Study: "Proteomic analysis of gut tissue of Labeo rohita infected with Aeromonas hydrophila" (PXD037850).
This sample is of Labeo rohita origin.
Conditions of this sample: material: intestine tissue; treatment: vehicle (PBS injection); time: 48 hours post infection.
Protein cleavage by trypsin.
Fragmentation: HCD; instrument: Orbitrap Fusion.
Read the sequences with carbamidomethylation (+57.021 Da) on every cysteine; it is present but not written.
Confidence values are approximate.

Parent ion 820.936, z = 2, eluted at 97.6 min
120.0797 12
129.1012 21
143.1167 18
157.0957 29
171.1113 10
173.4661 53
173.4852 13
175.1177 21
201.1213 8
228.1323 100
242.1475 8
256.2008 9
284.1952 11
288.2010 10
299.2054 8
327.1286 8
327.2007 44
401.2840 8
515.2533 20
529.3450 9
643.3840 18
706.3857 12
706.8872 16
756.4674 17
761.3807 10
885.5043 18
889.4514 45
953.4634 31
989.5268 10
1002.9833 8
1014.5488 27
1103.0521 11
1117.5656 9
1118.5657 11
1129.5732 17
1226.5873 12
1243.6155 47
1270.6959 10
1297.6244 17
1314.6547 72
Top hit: (carb)-LAVANDEELNQLLR
Conf.: probable
Calculated mass: 1639.8529 Da | Cleavages seen: 13 of 13 | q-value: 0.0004 | Stretches of unproven order: none
Fragment annotation:
a1: 129.1012
int(AV-28): 143.1167
b1: 157.0957
int(AV): 171.1113
y1: 175.1177
b2: 228.1323
int(QL): 242.1475
y2: 288.2010
a3: 299.2054
b3: 327.2007
y3: 401.2840
y4: 529.3450
y5: 643.3840
y6: 756.4674
y7: 885.5043
y8: 1014.5488
y9: 1129.5732
y10-17: 1226.5873
y10: 1243.6155
y11-17: 1297.6244
y11: 1314.6547